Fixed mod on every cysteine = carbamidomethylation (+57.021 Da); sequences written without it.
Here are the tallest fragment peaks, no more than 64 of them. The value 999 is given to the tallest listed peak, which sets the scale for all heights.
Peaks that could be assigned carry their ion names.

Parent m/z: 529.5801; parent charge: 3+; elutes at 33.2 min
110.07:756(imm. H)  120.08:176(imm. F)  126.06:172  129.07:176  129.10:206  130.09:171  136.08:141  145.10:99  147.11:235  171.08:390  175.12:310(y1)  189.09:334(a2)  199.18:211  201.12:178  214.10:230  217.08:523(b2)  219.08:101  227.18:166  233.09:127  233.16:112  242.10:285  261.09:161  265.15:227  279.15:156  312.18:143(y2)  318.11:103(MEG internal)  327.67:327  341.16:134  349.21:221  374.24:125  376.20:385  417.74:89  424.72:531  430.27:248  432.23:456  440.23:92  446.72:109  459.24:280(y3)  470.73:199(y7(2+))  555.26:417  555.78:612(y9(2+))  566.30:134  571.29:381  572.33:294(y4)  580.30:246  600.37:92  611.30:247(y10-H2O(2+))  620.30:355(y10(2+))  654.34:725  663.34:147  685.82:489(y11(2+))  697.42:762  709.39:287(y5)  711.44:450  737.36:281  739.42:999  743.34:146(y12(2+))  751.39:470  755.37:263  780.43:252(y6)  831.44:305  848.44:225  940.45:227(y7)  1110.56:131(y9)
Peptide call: TDMEGLCAHLFHR
Match probability: 0.99
Modifications: only the fixed ones
Taxon: Nezara viridula
Neutral mass: 1585.718 Da
Likely interfering peptide: RFQPPLPPPPPMGR [z=3] - b3 432.23, y6 654.34, b6 739.42, y7 751.39, y8 848.44

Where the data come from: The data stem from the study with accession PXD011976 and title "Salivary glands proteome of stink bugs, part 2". The sample analysed here came from Nezara viridula. Recorded for this sample: material: salivary glands; sex and stage: mature female; extract: soluble protein extract, trypsin digest. Peptides were generated by digestion with trypsin. For these measurements the instrument was Q Exactive Plus.